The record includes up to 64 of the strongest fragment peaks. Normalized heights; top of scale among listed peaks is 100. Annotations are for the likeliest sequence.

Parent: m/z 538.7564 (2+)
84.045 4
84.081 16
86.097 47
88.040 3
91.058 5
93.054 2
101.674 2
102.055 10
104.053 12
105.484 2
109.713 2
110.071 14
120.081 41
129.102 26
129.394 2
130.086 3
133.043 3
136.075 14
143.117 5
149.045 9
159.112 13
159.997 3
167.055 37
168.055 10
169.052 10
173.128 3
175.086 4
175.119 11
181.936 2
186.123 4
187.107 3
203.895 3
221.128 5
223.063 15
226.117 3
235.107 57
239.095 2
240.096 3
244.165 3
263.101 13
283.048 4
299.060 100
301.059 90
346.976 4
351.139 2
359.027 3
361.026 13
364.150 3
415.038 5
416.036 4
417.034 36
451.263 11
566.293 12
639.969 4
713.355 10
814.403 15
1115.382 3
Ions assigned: 86.097 Imm-L/I | 88.040 a1 | 120.081 Imm-F | 136.075 Imm-Y | 175.119 y1 | 235.107 a2 | 263.101 b2 | 364.150 b3 | 451.263 y3 | 566.293 y4 | 713.355 y5 | 814.403 y6
Call: DFTFDLYR
P(correct): 99%
Modified residues: none
Calculated mass: 1075.4975 Da
Matched intensity: 32%
Bonds covered: 5 of 7
Species: Homo sapiens
Residues whose order the peaks leave open: D1-F2, L6-Y7

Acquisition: Sample: Homo sapiens. For digestion, trypsin was used. Which instrument? Q Exactive. Processing: isotope clusters collapsed and converted to charge 1; other peaks left as measured.